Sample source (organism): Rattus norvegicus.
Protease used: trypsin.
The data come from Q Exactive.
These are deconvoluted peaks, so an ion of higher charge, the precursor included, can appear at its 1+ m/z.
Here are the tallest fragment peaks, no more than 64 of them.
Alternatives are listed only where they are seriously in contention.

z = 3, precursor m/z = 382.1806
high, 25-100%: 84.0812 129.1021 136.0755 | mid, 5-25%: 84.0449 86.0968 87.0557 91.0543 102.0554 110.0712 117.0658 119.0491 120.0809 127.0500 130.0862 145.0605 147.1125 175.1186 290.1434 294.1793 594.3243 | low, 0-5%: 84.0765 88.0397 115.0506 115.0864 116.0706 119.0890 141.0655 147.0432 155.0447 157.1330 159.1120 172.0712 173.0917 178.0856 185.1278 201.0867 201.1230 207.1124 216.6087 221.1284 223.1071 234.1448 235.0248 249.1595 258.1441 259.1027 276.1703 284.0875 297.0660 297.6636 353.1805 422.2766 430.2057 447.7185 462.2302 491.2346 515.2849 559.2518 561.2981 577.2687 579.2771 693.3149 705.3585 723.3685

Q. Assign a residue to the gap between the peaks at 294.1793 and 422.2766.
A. The gap is 128.0973, which matches lysine (K), residue mass 128.0950.

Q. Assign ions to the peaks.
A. 147.1125 y1 | 294.1793 y2 | 422.2766 y3 | 594.3243 y5 | 297.6636 y5(2+) | 723.3685 y6 | 447.7185 y8(2+) | 491.2346 y9(2+) | 129.1021 y1-H2O | 130.0862 y1-NH3 | 276.1703 y2-H2O | 705.3585 y6-H2O | 353.1805 y6-H2O(2+) | 223.1071 a2 | 259.1027 int(SGN) | 84.0449 Imm-E-H2O | 84.0812 Imm-K-NH3 | 87.0557 Imm-N | 88.0397 Imm-D | 102.0554 Imm-E | 120.0809 Imm-F | 136.0755 Imm-Y

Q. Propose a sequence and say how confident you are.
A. YSGNEGDKFK (prob. 0.99)

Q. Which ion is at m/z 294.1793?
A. m/z 294.1793 is y2: the last 2 residues (FK), charge 1+.

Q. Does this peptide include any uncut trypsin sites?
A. Count: 1. Location: after K8.